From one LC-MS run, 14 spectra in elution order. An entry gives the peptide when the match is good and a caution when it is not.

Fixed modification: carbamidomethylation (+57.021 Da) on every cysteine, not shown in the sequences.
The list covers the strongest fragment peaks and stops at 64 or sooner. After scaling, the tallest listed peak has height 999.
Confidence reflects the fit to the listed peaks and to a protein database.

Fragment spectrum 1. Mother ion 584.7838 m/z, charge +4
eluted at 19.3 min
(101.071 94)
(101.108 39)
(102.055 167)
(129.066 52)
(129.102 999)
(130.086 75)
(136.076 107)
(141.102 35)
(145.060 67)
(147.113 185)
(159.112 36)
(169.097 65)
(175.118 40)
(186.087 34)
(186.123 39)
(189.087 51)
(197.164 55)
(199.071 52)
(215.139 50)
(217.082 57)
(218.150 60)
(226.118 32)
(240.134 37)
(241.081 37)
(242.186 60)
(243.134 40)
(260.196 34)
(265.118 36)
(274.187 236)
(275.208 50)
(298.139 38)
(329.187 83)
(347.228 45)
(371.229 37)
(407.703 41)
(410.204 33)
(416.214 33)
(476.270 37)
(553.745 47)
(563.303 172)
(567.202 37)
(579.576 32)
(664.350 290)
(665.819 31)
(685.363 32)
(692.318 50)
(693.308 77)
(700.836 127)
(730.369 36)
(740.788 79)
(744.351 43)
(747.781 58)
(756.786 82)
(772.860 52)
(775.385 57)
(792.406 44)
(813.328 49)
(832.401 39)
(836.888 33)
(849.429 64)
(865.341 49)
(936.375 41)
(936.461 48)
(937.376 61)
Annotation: 101.071: immonium Q, 101.108: a1, 102.055: immonium E, 129.102: y1-H2O, 130.086: y1-NH3, 147.113: y1, 242.186: b2, 260.196: y2, 347.228: y3, 371.229: b3, 416.214: y8-H2O 2+, 476.270: y4, 563.303: y5, 664.350: y6, 692.318: b13-NH3 2+, 700.836: b13 2+, 744.351: b14 2+, 772.860: b15 2+, 775.385: y7-NH3, 792.406: y7, 832.401: y8-NH3, 836.888: b16 2+, 849.429: y8, 936.461: y9
Shortlist:
1) KIEGKDEKNDN(+0.98)GASGQTSESIK 85%
2) KIEGKDEKN(+0.98)DNGASGQTSESIK 15%
The peaks do not settle the modification site.
Matched intensity: 56%; Precursor neutral mass: 2335.106 Da

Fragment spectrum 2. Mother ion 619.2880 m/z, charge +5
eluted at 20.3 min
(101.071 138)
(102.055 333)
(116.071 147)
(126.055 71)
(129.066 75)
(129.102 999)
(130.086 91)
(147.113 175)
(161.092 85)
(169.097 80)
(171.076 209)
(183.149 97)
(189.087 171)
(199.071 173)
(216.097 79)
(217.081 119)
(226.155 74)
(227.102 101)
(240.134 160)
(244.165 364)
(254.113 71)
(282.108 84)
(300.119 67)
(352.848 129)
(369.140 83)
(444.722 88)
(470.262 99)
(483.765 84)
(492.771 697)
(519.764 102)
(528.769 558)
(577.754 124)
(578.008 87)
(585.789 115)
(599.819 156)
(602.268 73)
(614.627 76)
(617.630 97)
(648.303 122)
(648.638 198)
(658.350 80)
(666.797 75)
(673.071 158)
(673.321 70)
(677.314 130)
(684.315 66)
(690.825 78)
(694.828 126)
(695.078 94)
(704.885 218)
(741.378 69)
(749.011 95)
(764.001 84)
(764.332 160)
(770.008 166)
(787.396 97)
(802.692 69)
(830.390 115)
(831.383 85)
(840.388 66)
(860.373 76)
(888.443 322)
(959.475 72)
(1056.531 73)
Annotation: 101.071: immonium Q, 102.055: a1, 129.102: y1-H2O, 130.086: y1-NH3, 147.113: y1, 189.087: a2, 199.071: b2-H2O, 217.081: b2, 300.119: b3-H2O, 352.848: y9 3+, 444.722: y7 2+, 519.764: y9-H2O 2+, 528.769: y9 2+, 585.789: y10 2+, 648.303: y17 3+, 648.638: y17 3+ iso1, 658.350: y5, 677.314: y18 3+, 749.011: y20 3+, 787.396: y6, 830.390: b8-H2O, 888.443: y7, 959.475: y8, 1056.531: y9
Shortlist:
1) ESTSSEKVSQSPSKDSEENPATEERPEK 90%
Matched intensity: 48%; Precursor neutral mass: 3091.404 Da

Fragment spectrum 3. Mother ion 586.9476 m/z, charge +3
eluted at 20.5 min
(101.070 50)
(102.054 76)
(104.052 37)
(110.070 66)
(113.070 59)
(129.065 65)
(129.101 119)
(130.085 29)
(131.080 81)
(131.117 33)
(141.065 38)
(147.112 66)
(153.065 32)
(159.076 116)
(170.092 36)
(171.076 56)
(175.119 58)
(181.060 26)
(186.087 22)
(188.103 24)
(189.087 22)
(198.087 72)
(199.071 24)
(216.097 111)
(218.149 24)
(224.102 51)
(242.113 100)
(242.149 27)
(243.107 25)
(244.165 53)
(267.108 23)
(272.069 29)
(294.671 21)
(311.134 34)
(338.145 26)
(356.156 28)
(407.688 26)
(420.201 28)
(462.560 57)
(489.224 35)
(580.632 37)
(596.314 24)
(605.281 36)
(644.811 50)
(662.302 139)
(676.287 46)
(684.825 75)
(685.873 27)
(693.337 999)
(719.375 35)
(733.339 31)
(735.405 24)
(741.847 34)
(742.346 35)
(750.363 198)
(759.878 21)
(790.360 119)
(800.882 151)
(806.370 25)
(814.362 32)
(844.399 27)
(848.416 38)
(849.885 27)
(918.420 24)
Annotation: 101.070: immonium Q, 104.052: immonium M, 129.065: internal GA, 131.080: a2, 141.065: b2-H2O, 159.076: b2, 171.076: internal ST-H2O, 175.119: y1, 186.087: internal QG, 188.103: internal TN-CO, 189.087: internal ST, 198.087: internal TN-H2O, 216.097: internal TN, 242.113: b3-H2O, 243.107: internal QN, 356.156: b4-H2O, 420.201: y3, 596.314: internal PDRVQ, 605.281: y5, 644.811: y12 2+, 662.302: y6, 684.825: y13-NH3 2+, 693.337: y13 2+, 733.339: y7, 741.847: y14-NH3 2+, 742.346: b7, 750.363: y14 2+, 790.360: y8, 800.882: y15 2+, 844.399: y16 2+, 918.420: y9
Shortlist:
1) ASTNPDRVQGAGGQNMR 99%
Matched intensity: 69%; Precursor neutral mass: 1757.821 Da

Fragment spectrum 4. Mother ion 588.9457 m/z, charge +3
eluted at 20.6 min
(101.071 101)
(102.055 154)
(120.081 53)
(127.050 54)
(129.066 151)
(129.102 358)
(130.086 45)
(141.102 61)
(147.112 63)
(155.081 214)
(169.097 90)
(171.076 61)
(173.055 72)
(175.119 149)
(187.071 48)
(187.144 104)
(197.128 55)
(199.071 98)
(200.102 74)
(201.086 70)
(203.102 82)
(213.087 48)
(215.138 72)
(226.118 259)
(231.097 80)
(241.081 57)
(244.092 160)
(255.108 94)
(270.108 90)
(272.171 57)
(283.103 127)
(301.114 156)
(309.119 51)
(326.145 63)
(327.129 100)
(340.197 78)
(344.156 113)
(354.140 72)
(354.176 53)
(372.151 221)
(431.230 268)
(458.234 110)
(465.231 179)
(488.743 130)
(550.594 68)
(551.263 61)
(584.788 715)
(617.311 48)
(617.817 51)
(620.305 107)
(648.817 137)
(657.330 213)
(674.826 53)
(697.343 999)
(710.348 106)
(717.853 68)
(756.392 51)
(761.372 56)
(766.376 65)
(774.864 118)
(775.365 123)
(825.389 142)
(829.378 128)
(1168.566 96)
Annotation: 101.071: internal AG-CO, 102.055: immonium E, 129.066: internal AG, 141.102: internal AP-CO, 155.081: internal PG, 169.097: internal AP, 173.055: b2, 175.119: y1, 187.071: internal DA, 200.102: internal AGA, 226.118: internal GAP, 244.092: b3, 283.103: b4-H2O, 301.114: b4, 340.197: internal PGGK, 344.156: y3-NH3, 354.140: b5-H2O, 372.151: b5, 458.234: y4, 584.788: y13 2+, 620.305: y14 2+, 648.817: y15 2+, 657.330: y7, 697.343: y16 2+, 761.372: y18 2+, 829.378: y9, 1168.566: y13
Shortlist:
1) GDAGAPGAPGGKGDAGAPGER 99%
Matched intensity: 59%; Precursor neutral mass: 1763.815 Da

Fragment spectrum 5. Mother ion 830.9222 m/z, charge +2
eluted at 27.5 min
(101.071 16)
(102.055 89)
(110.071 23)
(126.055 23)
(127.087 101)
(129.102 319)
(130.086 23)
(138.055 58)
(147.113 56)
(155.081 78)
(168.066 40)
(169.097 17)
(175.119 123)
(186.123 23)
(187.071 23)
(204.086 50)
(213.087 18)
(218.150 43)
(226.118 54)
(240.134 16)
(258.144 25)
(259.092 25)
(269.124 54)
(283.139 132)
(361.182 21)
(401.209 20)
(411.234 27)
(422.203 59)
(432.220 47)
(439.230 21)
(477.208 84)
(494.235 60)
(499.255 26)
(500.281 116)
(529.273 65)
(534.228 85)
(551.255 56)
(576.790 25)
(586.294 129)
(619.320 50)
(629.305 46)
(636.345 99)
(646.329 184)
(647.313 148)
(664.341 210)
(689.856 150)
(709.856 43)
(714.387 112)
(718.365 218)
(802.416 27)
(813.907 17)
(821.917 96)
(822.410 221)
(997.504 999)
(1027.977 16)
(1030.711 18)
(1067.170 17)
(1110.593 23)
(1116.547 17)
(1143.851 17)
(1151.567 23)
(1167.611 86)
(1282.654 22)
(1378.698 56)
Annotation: 102.055: immonium E, 127.087: a2, 155.081: b2, 169.097: internal PA, 175.119: y1, 186.123: internal KG, 187.071: internal GE, 226.118: b3, 240.134: internal EK-H2O, 258.144: internal EK, 269.124: internal GPN, 283.139: b4, 361.182: y3, 432.220: y4, 477.208: b6-NH3, 494.235: b6, 499.255: y10 2+, 529.273: y5, 534.228: b7-NH3, 551.255: b7, 586.294: y6, 636.345: a8, 646.329: b8-H2O, 647.313: b8-NH3, 664.341: b8, 689.856: y14 2+, 709.856: y15-NH3 2+, 714.387: y7, 718.365: y15 2+, 802.416: y17 2+, 821.917: parent-H2O 2+, 822.410: parent-NH3 2+, 997.504: y10, 1110.593: y11, 1167.611: y12, 1282.654: b15-H2O, 1378.698: y14
Shortlist:
1) GPAGPNGIPGEKGPAGER 99%
Matched intensity: 77%; Precursor neutral mass: 1659.830 Da

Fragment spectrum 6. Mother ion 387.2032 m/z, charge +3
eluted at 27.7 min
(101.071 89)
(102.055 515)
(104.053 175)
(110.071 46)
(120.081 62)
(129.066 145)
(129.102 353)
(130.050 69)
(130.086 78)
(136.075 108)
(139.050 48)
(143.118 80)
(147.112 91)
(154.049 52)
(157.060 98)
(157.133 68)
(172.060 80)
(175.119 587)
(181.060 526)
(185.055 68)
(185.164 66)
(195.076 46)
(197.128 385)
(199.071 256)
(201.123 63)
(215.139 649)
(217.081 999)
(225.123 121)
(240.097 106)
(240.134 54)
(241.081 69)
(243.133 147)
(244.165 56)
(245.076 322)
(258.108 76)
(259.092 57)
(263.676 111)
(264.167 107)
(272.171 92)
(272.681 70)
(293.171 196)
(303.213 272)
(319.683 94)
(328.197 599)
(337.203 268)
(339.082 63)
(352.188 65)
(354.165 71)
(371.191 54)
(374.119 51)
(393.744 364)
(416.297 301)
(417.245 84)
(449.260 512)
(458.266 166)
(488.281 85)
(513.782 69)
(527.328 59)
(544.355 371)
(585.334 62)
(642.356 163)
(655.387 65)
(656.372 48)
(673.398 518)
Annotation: 101.071: immonium Q, 102.055: immonium E, 175.119: y1, 215.139: internal EI-CO, 217.081: a2, 225.123: internal EI-H2O, 240.097: internal EQ-H2O, 241.081: internal EE-H2O, 243.133: internal EI, 245.076: b2, 258.108: internal EQ, 259.092: internal EE, 264.167: y4-NH3 2+, 272.681: y4 2+, 303.213: y2, 328.197: y5-H2O 2+, 337.203: y5 2+, 371.191: internal IEQ, 374.119: b3, 393.744: y6 2+, 416.297: y3, 449.260: y7-H2O 2+, 458.266: y7 2+, 513.782: y8-H2O 2+, 527.328: y4-NH3, 544.355: y4, 655.387: y5-H2O, 656.372: y5-NH3, 673.398: y5
Shortlist:
1) DEEIEQLKR 99%
Matched intensity: 65%; Precursor neutral mass: 1158.588 Da

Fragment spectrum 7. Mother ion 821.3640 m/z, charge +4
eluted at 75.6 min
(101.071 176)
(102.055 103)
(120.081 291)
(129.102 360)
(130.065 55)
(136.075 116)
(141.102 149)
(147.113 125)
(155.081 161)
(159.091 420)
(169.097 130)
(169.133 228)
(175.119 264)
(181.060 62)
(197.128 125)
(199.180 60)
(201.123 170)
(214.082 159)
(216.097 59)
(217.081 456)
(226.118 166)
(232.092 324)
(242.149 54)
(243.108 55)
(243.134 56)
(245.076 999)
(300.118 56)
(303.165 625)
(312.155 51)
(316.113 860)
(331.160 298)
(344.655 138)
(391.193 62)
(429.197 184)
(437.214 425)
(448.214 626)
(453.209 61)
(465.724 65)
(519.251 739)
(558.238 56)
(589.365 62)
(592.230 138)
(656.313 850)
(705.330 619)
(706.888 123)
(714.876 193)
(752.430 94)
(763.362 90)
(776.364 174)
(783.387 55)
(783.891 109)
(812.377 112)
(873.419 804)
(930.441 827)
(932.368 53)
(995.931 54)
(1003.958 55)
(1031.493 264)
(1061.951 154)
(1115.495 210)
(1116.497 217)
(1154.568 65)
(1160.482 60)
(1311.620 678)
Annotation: 102.055: immonium E, 120.081: immonium F, 141.102: internal PA-CO, 155.081: internal GP, 159.091: immonium W, 169.097: internal PA, 175.119: y1, 201.123: internal IS, 216.097: y4-NH3 2+, 217.081: a2, 226.118: internal GPA, 243.134: internal LE, 245.076: b2, 316.113: b3, 344.655: y6-NH3 2+, 391.193: y3, 429.197: b4, 437.214: y8 2+, 448.214: y4, 465.724: y9 2+, 519.251: y5, 558.238: b5, 705.330: y6, 776.364: y7, 873.419: y8, 930.441: y9, 995.931: b18-H2O 2+, 1031.493: y10, 1061.951: b19 2+
Shortlist:
1) DEALEDEDNKKDDGISFSNQ(+0.98)TGPAWAGSER 45%
2) DEALEDEDNKKDDGISFSNQTGPAWAGSER at M+1 30%
3) DEALEDEDNKKDDGISFSN(+0.98)QTGPAWAGSER 10%
4) DEALEDEDN(+0.98)KKDDGISFSNQTGPAWAGSER 10%
Precursor neutral mass: 3281.427 Da

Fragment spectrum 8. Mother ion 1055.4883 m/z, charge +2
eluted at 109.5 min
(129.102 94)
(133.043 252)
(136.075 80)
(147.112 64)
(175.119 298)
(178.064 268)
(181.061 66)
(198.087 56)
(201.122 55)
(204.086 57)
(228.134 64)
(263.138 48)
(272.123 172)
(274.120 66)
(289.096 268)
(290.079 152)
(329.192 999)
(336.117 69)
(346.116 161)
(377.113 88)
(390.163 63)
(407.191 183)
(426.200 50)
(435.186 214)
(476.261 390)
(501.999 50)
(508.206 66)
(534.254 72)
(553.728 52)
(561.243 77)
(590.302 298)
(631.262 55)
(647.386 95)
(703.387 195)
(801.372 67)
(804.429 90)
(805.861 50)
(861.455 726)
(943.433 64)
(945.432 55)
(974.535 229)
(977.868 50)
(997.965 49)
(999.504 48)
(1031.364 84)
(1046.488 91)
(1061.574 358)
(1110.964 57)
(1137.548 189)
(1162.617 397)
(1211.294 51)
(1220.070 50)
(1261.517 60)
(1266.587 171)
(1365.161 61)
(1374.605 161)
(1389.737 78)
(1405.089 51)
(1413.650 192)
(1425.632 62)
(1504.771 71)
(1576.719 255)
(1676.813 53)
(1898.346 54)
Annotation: 133.043: a1, 175.119: y1, 201.122: internal SL, 228.134: internal NL, 289.096: b2, 329.192: y3, 346.116: b3, 476.261: y4, 590.302: y5, 703.387: y6, 804.429: y7, 861.455: y8, 974.535: y9, 1031.364: b10-NH3, 1061.574: y10, 1162.617: y11, 1389.737: y13, 1504.771: y14, 1676.813: y16
Shortlist:
1) CQGSGDDNLTSLGTLNFPGR at M+1 90%
Matched intensity: 55%; Precursor neutral mass: 2108.962 Da (M+1 peak)

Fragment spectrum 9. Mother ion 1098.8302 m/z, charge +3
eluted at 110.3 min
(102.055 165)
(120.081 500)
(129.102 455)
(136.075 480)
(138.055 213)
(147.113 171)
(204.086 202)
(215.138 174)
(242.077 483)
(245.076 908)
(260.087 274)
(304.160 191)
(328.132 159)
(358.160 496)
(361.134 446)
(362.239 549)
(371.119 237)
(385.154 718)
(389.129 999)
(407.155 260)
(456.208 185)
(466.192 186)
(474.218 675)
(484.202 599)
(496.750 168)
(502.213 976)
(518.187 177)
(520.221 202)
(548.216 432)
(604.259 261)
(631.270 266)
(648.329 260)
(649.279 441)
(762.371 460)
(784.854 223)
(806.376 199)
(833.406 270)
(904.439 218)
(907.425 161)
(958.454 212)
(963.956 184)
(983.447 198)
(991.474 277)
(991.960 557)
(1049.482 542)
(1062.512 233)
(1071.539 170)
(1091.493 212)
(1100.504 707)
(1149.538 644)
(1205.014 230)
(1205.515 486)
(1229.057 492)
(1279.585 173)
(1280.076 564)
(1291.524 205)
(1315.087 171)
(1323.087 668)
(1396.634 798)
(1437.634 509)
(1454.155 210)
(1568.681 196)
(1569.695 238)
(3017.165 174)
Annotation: 102.055: immonium E, 120.081: immonium F, 129.102: y1-H2O, 147.113: y1, 242.077: b3-H2O, 245.076: internal DE, 260.087: b3, 358.160: internal DEL, 361.134: a4, 362.239: y3, 371.119: b4-H2O, 389.129: b4, 474.218: a5, 484.202: b5-H2O, 502.213: b5, 631.270: b6-H2O, 648.329: y6, 649.279: b6, 762.371: y7, 784.854: y16 2+, 833.406: y8, 904.439: y9, 983.447: y20-NH3 2+, 991.474: y10, 991.960: y20 2+, 1062.512: y11, 1149.538: y12, 1229.057: y24 2+, 1279.585: y25 2+, 1280.076: y25 2+ iso1, 1323.087: y26 2+, 1396.634: y27 2+, 1437.634: y15, 1568.681: y16, 1569.695: y16 iso1
Shortlist:
1) GSDELFSTCVTNGPFIMSSNSASAANGNDSKK at M+1 90%
Matched intensity: 66%; Precursor neutral mass: 3293.469 Da (M+1 peak)

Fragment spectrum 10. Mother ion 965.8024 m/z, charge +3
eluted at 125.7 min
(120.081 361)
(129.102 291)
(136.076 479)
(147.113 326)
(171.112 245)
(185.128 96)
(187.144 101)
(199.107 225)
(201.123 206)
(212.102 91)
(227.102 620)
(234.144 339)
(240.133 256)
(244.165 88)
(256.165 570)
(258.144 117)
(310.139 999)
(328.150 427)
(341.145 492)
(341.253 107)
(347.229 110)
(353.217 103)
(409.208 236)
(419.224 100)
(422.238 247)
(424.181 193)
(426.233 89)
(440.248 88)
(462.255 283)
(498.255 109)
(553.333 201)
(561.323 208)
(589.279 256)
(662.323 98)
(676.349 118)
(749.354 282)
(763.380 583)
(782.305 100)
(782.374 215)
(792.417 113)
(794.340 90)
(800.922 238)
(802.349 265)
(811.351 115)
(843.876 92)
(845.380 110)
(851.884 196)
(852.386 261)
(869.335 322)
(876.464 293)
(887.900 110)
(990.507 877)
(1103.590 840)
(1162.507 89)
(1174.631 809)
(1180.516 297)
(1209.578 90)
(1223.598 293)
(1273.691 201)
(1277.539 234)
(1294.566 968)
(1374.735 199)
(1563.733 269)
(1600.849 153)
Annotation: 129.102: y1-H2O, 147.113: y1, 171.112: internal VA, 185.128: internal AI, 199.107: internal PT, 201.123: internal TV, 212.102: internal NP, 227.102: internal PE, 234.144: y2, 310.139: internal PET-H2O, 328.150: internal PET, 341.145: internal NPE, 347.229: y3, 426.233: internal PTLN, 462.255: y4, 498.255: internal PETVA, 561.323: y5, 676.349: y6, 763.380: y7, 782.305: b7, 792.417: y15-NH3 2+, 800.922: y15 2+, 802.349: b15-H2O 2+, 811.351: b15 2+, 851.884: b16-H2O 2+, 852.386: b16-H2O 2+ iso1, 869.335: b8, 876.464: y8, 887.900: b17-NH3 2+, 990.507: y9, 1103.590: y10, 1162.507: b11-H2O, 1174.631: y11, 1180.516: b11, 1273.691: y12, 1277.539: b12-NH3, 1294.566: b12, 1374.735: y13, 1600.849: y15
Shortlist:
1) ENQGSHESPTLNPETVAINLSDVDLSK at M+1 85%
Matched intensity: 71%; Precursor neutral mass: 2894.385 Da (M+1 peak)

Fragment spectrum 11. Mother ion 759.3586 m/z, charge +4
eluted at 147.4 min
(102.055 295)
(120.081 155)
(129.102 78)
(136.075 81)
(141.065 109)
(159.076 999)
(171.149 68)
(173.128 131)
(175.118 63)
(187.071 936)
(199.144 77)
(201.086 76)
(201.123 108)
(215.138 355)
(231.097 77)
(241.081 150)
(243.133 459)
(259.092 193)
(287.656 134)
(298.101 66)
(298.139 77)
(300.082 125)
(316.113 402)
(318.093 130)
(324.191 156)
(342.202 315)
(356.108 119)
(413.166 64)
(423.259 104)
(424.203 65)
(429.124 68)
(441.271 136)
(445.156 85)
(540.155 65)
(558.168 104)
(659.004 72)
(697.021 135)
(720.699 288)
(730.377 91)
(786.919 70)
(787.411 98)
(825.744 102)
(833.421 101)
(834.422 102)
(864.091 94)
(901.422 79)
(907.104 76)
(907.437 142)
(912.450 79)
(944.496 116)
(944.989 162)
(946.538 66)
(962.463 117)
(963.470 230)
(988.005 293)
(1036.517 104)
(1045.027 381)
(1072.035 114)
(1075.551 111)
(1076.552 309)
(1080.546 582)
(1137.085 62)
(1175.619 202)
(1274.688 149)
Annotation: 102.055: immonium E, 159.076: a2, 173.128: internal SL-CO, 175.118: y1, 187.071: b2, 201.086: internal AE, 201.123: internal SL, 215.138: internal EL-CO, 231.097: internal ET, 241.081: internal EE-H2O, 243.133: internal EL, 259.092: internal EE, 287.656: y4 2+, 298.101: b3-H2O, 300.082: internal DDS-H2O, 316.113: b3, 318.093: internal DDS, 342.202: internal DLL, 424.203: y7 2+, 445.156: b4, 659.004: y17 3+, 697.021: y18 3+, 720.699: y19 3+, 730.377: y12 2+, 786.919: y13 2+, 787.411: y21 3+, 825.744: y22 3+, 864.091: y23 3+, 907.104: y24 3+, 907.437: y24 3+ iso1, 944.496: y16 2+, 944.989: y16 2+ iso1, 988.005: y17 2+, 1036.517: y18-NH3 2+, 1045.027: y18 2+, 1072.035: y19-NH3 2+, 1080.546: y19 2+, 1137.085: y20 2+
Shortlist:
1) DAEEDDSLANSSDLLKELLETGDNRER 99%
Matched intensity: 73%; Precursor neutral mass: 3033.405 Da

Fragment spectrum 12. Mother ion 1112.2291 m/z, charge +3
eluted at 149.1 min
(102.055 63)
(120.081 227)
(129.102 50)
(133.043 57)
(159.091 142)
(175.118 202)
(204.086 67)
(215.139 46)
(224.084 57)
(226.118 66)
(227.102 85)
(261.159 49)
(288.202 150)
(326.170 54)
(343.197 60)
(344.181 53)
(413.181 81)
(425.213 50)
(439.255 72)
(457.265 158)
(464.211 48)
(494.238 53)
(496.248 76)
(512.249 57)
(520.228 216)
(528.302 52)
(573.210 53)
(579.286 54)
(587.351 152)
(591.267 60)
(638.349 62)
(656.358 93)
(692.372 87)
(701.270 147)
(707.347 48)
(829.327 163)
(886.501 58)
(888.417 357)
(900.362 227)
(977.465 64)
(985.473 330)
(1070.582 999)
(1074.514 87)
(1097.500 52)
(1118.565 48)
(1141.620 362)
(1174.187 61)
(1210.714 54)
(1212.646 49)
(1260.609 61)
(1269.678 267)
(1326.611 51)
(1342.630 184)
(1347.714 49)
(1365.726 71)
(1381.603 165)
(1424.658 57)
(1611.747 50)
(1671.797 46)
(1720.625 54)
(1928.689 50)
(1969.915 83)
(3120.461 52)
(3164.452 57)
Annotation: 102.055: a1, 133.043: immonium C(cam), 159.091: immonium W, 175.118: y1, 215.139: internal TL, 226.118: internal QP, 227.102: internal PE, 288.202: y2, 326.170: b3-H2O, 344.181: b3, 413.181: internal PEW, 425.213: internal PAAGQ, 439.255: b4-H2O, 457.265: b4, 496.248: internal PAAGQA, 528.302: b5, 573.210: internal PEWC, 587.351: y5, 638.349: b6-H2O, 656.358: b6, 701.270: internal PEWCQ, 886.501: y8, 985.473: y18 2+, 1070.582: y10, 1141.620: y11, 1212.646: y12, 1269.678: y13, 1347.714: b14-H2O, 1365.726: b14
Shortlist:
1) ETLLAQPAAGQATIPEWCQGAAPSGLEGELLR 90%
Matched intensity: 57%; Precursor neutral mass: 3333.665 Da

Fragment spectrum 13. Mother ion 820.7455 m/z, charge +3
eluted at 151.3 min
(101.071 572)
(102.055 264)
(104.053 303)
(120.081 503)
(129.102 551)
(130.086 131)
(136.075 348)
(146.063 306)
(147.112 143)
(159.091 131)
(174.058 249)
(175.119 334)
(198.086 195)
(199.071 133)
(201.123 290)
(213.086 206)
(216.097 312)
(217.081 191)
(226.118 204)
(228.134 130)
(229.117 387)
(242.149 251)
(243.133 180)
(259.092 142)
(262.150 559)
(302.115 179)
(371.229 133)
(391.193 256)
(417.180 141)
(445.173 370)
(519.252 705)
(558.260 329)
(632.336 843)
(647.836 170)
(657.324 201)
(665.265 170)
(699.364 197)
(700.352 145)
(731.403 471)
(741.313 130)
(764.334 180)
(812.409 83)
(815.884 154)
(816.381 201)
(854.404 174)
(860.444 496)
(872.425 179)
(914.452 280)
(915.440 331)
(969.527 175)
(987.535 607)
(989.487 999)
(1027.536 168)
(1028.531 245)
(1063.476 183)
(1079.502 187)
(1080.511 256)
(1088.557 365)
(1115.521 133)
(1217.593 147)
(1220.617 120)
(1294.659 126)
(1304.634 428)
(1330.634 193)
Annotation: 101.071: immonium Q, 102.055: immonium E, 175.119: y1, 262.150: y2, 371.229: b3, 391.193: y3, 519.252: y4, 632.336: y5, 699.364: b6, 731.403: y6, 860.444: y7, 872.425: y15-NH3 2+, 914.452: b8, 989.487: y8, 1027.536: b9, 1028.531: b9 iso1, 1088.557: y9, 1217.593: y10, 1304.634: y11
Shortlist:
1) KLENDVSQLQSEVEEVIQESR at M+1 85%
Matched intensity: 43%; Precursor neutral mass: 2459.215 Da (M+1 peak)

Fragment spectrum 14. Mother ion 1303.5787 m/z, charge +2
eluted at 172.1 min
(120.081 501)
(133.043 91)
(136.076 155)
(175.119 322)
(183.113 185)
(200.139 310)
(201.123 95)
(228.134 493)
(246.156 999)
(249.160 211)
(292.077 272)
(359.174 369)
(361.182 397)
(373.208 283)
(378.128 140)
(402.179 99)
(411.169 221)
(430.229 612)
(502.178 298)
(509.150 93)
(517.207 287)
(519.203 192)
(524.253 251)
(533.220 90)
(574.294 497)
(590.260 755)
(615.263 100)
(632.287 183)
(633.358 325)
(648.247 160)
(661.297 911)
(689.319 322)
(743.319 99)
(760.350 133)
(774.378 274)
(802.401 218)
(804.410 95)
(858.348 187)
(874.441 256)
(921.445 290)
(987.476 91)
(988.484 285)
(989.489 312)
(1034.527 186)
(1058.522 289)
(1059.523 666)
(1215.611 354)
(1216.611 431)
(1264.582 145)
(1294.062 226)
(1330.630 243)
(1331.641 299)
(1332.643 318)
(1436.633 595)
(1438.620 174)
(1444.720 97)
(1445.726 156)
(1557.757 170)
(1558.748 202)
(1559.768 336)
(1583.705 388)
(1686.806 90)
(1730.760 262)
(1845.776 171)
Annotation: 120.081: immonium F, 133.043: immonium C(cam), 200.139: a2, 228.134: b2, 292.077: internal MC, 359.174: b3, 373.208: y3, 402.179: internal CLQ, 430.229: y4, 502.178: b4-NH3, 517.207: internal CLQD, 519.203: b4, 533.220: internal MCLQ, 590.260: y5, 615.263: b5-NH3, 632.287: b5, 661.297: y6, 743.319: b6-NH3, 760.350: b6, 774.378: y7, 858.348: b7-NH3, 921.445: y8, 1034.527: y9, 1264.582: y11, 1294.062: parent-H2O 2+, 1436.633: y13, 1583.705: y14, 1730.760: y15, 1845.776: y16
Shortlist:
1) QVMCLQDFFGDDDIFIACGPEK at M+1 90%
Matched intensity: 48%; Precursor neutral mass: 2605.143 Da (M+1 peak)

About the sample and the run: The specimen is from Homo sapiens. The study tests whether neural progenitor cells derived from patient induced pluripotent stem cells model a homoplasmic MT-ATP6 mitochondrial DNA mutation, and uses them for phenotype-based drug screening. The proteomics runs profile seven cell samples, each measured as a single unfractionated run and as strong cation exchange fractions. The proteins had been digested by trypsin. Fragmentation mode: HCD.